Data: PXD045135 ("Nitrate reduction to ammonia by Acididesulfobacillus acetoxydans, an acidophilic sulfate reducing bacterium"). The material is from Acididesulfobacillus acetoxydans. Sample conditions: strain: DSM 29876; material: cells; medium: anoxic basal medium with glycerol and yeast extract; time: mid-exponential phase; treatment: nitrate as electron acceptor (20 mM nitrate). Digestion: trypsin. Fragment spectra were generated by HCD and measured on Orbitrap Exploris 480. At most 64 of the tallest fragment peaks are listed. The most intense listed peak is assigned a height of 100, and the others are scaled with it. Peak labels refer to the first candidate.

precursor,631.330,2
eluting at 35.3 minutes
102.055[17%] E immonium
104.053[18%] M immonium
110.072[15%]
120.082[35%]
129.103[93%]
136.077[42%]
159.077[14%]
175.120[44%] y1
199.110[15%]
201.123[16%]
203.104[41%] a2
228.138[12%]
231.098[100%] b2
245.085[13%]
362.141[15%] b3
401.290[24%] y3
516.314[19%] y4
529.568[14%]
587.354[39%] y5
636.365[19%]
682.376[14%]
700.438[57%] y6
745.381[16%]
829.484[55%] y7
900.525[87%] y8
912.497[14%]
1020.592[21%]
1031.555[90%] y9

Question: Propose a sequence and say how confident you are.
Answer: TEMAELADLIR, probability 0.99